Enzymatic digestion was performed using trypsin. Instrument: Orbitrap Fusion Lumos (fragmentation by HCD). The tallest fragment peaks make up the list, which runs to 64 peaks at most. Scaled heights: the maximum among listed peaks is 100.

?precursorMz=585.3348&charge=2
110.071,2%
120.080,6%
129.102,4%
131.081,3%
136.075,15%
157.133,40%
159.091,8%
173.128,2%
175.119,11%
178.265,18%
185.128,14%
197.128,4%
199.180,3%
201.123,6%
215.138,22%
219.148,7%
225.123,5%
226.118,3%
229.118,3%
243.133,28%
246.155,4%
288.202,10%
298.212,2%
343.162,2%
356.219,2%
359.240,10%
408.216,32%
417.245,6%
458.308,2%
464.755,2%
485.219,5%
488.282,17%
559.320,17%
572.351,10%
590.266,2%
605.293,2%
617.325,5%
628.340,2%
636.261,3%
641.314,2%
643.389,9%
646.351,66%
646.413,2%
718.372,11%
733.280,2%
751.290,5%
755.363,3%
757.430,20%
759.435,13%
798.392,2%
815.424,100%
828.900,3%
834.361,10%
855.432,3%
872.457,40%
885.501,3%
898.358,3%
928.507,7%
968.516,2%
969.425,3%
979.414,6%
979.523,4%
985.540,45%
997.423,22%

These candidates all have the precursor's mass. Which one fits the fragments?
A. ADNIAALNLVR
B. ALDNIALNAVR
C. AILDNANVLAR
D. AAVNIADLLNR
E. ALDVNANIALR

Answer C: AILDNANVLAR.

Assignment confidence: near certain, 99%
Peak assignments: {"157.133": "a2", "175.119": "y1", "185.128": "b2", "246.155": "y2", "298.212": "b3", "343.162": "int. LDN", "359.240": "y3", "458.308": "y4", "572.351": "y5", "643.389": "y6", "757.430": "y7", "855.432": "y8-NH3", "872.457": "y8", "968.516": "y9-NH3", "985.540": "y9"}